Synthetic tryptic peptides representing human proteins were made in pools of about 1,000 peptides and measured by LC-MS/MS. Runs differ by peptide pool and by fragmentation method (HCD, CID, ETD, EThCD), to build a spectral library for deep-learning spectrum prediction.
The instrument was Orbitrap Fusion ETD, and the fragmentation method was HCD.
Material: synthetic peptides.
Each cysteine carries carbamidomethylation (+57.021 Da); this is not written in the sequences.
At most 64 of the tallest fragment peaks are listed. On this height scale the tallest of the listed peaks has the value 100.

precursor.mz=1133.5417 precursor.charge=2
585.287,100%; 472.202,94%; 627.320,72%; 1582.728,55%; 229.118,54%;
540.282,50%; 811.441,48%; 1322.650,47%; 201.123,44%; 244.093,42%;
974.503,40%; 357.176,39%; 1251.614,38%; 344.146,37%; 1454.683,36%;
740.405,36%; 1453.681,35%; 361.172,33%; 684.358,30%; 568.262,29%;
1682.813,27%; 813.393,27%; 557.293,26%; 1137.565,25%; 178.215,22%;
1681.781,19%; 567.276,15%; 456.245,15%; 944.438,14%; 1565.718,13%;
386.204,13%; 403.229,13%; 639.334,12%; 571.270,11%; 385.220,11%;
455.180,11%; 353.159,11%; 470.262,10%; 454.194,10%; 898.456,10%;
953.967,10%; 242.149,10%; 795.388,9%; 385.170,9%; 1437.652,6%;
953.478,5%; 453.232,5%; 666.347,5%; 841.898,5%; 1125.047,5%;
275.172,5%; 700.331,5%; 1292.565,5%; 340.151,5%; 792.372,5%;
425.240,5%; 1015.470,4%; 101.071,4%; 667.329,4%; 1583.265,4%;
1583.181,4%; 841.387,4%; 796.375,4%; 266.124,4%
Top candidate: DLDQLVEMANYYALSHQQK
Conf.: 99%
Lower-ranked matches: none in contention
Chemical formula: C99H152N26O33S | Monoisotopic mass: 2265.0736 Da | Mass error: -2.1 ppm | Intensity explained: 88% | Bond coverage: 16 of 18
What each peak is:
| m/z | ion |
|---|---|
| 101.071 | imm(Q) |
| 201.123 | a2 |
| 229.118 | b2 |
| 242.149 | int(QL) |
| 244.093 | int(DQ) |
| 266.124 | int(HQ) |
| 275.172 | y2 |
| 344.146 | b3 |
| 353.159 | int(SHQ) |
| 357.176 | int(LDQ) |
| 385.220 | y3-H2O |
| 386.204 | y3-NH3 |
| 403.229 | y3 |
| 454.194 | b4-H2O |
| 455.180 | b4-NH3 |
| 456.245 | int(DQLV) |
| 470.262 | int(LDQL) |
| 472.202 | b4 |
| 540.282 | y4 |
| 557.293 | a5 |
| 567.276 | b5-H2O |
| 568.262 | b5-NH3 |
| 585.287 | b5 |
| 627.320 | y5 |
| 666.347 | b6-H2O |
| 667.329 | b6-NH3 |
| 684.358 | b6 |
| 740.405 | y6 |
| 795.388 | b7-H2O |
| 796.375 | b7-NH3 |
| 811.441 | y7 |
| 813.393 | b7 |
| 841.387 | y14++ |
| 841.898 | y14++ 13C |
| 944.438 | b8 |
| 974.503 | y8 |
| 1015.470 | b9 |
| 1125.047 | precursor-NH3++ |
| 1137.565 | y9 |
| 1251.614 | y10 |
| 1292.565 | b11 |
| 1322.650 | y11 |
| 1437.652 | b12-H2O |
| 1453.681 | y12 |
| 1454.683 | y12 13C |
| 1565.718 | y13-NH3 |
| 1582.728 | y13 |
| 1681.781 | y14 |